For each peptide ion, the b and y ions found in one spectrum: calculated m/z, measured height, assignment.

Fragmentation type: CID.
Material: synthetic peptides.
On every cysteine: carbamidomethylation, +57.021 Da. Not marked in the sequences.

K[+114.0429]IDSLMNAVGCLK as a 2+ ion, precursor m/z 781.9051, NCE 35
260.20	7	y2
356.23	23	b2
381.20	4	y7++
401.71	3	b6++
420.23	7	y3
446.72	2	y8++
458.73	4	b7++
471.26	21	b3
477.25	51	y4
494.25	4	b8++
503.26	17	y9++
546.78	3	y10++
558.29	16	b4
572.29	8	b10++
576.32	28	y5
604.29	11	y11++
647.35	35	y6
652.31	9	b11++
660.84	26	y12++
671.37	34	b5
708.85	16	b12++
761.40	49	y7
802.41	18	b6
892.44	77	y8
916.46	15	b7
987.49	23	b8
1005.52	35	y9
1086.56	34	b9
1092.55	39	y10
1143.58	5	b10
1207.58	100	y11
1303.61	8	b11
1320.67	8	y12
1416.70	12	b12

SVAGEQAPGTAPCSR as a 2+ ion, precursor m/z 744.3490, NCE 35
258.14	2	b3
315.17	1	b4
444.21	2	b5
519.23	46	y4
572.27	5	b6
590.27	14	y5
615.78	5	y12++
643.30	32	b7
651.30	16	y13++
691.32	2	y6
797.38	1	b9
845.39	100	y8
898.43	10	b10
916.43	19	y9
969.46	24	b11
1044.49	9	y10
1230.55	2	y12

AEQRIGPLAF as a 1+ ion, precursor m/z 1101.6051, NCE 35
447.26	2	y4
485.25	6	b4
504.28	2	y5
598.33	3	b5
617.37	2	y6
655.35	2	b6
773.47	3	y7
865.49	4	b8
901.53	100	y8
936.53	20	b9

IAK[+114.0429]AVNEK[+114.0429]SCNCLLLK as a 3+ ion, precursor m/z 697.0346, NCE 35
214.14	1	b3++
243.69	2	y4++
260.20	11	y2
299.19	5	b5++
356.21	4	b6++
373.28	11	y3
420.73	4	b7++
427.27	41	b3
460.74	8	y7++
486.36	11	y4
498.30	14	b4
504.25	9	y8++
541.80	11	b8++
585.32	12	b9++
597.37	33	b5
625.32	33	y9++
646.40	9	y5
665.33	18	b10++
689.84	2	y10++
711.41	5	b6
722.35	2	b11++
746.87	25	y11++
760.44	16	y6
796.40	27	y12++
802.37	6	b12++
831.92	54	y13++
840.46	11	b7
858.91	9	b13++
915.45	26	b14++
920.47	22	y7
952.99	100	y14++
972.00	32	b15++
988.51	38	y15++
1007.50	44	y8
1082.60	5	b8
1249.64	2	y9

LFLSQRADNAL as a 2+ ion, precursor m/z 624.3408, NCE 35
203.14	2	y2
261.16	16	b2
317.18	3	y3
373.22	1	b6++
374.24	6	b3
432.21	3	y4
461.28	3	b4
466.25	2	b8++
494.26	17	y9++
503.25	6	y5
523.27	18	b9++
558.79	100	b10++
567.80	11	y10++
589.33	4	b5
659.35	9	y6
745.44	9	b6
787.41	8	y7
816.47	10	b7
874.44	28	y8
931.50	11	b8
987.52	34	y9
1045.54	9	b9
1116.58	4	b10
1134.59	1	y10

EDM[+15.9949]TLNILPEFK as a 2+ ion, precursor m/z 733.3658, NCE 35
294.18	10	y2
392.11	2	b3
430.75	2	y7++
493.16	1	b4
520.28	100	y4
606.24	9	b5
611.33	4	y10++
633.36	55	y5
668.84	2	y11++
720.29	6	b6
746.44	5	y6
833.37	10	b7
860.49	32	y7
946.46	26	b8
973.57	3	y8
1074.62	4	y9
1319.62	2	b11

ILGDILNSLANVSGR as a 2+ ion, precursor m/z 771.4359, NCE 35
227.18	3	b2
232.14	8	y2
284.20	2	b3
319.17	43	y3
399.22	23	b4
418.24	18	y4
512.31	30	b5
515.79	3	y10++
532.28	51	y5
603.32	78	y6
625.39	30	b6
658.35	12	y13++
714.89	13	y14++
716.40	36	y7
739.43	17	b7
803.44	51	y8
826.47	11	b8
917.48	100	y9
939.55	20	b9
1010.59	17	b10
1030.56	95	y10
1124.63	10	b11
1143.65	17	y11
1223.70	34	b12
1258.68	4	y12
1310.73	14	b13
1315.70	31	y13
1367.75	2	b14

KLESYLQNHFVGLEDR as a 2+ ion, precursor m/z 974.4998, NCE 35
290.15	11	y2
371.23	6	b3
419.19	15	y3
458.26	3	b4
488.76	2	b8++
532.27	8	y4
543.77	3	y9++
557.29	3	b9++
589.29	91	y5
607.80	5	y10++
621.32	15	b5
630.82	2	b10++
664.34	6	y11++
680.36	5	b11++
688.36	76	y6
708.87	2	b12++
734.41	26	b6
745.87	5	y12++
765.41	3	b13++
789.39	34	y13++
829.93	3	b14++
835.43	91	y7
853.91	55	y14++
862.47	27	b7
887.44	5	b15++
910.45	78	y15++
976.51	1	b8
1086.53	100	y9
1113.57	47	b9
1214.59	71	y10
1260.64	47	b10
1327.68	64	y11
1359.71	81	b11
1416.73	8	b12
1490.74	21	y12
1529.81	23	b13
1577.77	33	y13
1658.85	26	b14
1706.81	7	y14
1773.88	50	b15
1819.90	3	y15

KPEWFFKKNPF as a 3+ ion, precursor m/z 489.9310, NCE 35
226.15	1	b2
263.14	10	y2
317.19	1	y5++
355.20	1	b3
377.18	2	y3
390.72	3	y6++
464.26	2	y7++
505.28	3	y4
546.31	1	b8++
557.30	10	y8++
603.33	4	b9++
621.82	8	y9++
633.37	3	y5
651.85	19	b10++
670.35	100	y10++
688.35	3	b5
780.44	2	y6
835.41	2	b6